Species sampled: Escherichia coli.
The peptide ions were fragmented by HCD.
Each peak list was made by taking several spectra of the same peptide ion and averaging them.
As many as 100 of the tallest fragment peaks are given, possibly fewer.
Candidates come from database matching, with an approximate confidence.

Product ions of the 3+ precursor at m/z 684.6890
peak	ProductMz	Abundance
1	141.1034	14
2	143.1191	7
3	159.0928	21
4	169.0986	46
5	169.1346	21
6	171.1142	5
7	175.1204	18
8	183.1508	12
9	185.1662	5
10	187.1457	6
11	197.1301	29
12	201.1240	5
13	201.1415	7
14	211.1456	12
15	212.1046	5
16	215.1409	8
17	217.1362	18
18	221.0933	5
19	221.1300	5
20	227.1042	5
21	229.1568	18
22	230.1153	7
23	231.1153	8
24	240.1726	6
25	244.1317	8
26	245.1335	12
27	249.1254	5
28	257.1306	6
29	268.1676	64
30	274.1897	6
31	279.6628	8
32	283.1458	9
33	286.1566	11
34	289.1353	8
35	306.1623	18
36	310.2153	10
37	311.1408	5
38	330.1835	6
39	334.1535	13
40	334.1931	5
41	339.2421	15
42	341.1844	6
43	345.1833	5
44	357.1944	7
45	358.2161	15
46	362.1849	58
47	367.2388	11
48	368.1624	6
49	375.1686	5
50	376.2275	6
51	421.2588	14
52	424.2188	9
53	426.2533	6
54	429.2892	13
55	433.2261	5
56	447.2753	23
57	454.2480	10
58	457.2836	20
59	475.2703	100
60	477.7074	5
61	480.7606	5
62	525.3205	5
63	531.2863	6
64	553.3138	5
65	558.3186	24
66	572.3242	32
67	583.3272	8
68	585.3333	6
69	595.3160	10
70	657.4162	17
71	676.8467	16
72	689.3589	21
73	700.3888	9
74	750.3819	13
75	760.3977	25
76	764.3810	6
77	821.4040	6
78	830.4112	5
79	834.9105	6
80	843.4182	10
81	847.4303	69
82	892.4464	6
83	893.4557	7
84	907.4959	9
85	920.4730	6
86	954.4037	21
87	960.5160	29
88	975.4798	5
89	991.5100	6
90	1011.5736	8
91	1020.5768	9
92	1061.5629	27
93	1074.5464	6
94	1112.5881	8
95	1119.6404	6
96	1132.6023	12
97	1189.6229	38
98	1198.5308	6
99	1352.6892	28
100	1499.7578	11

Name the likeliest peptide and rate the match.
VPAVWFYGATLSAMHFVR
Estimated confidence: high

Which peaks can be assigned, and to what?
y7 (847.4303), b3 (268.1676), int. PA (169.0986), y11 (1189.6229), y8 (960.5160), b2 (197.1301), y12 (1352.6892), y9 (1061.5629), y6 (760.3977), y4 (558.3186), y5 (689.3589), a2 (169.1346), imm(W) (159.0928), y1 (175.1204), int. WF-CO (306.1623), y12^2+ (676.8467), a4 (339.2421), int. PA-CO (141.1034), y3 (421.2588), int. WF (334.1535), y13^2+ (750.3819), y10 (1132.6023), y13 (1499.7578), b4 (367.2388), int. VW (286.1566), y14^2+ (843.4182), int. PAVW (454.2480), y11^2+ (595.3160), int. FY-CO (283.1458), y7^2+ (424.2188), b6 (700.3888), y4^2+ (279.6628), int. TL (215.1409), int. GAT (230.1153), int. AV-CO (143.1191), int. AVW (357.1944), int. FYG (368.1624), y14-NH3^2+ (834.9105), int. PAVWFY (764.3810), a3 (240.1726), y9^2+ (531.2863), b10-H2O (1074.5464), b9 (991.5100), int. TL-CO (187.1457), b8 (920.4730), y2 (274.1897), y8^2+ (480.7606), int. VWF (433.2261), b5 (553.3138), int. YG (221.0933), y5^2+ (345.1833), int. FY (311.1408), int. GAT-H2O (212.1046), int. AV (171.1142), a5 (525.3205), int. LS (201.1240), y7-NH3 (830.4112)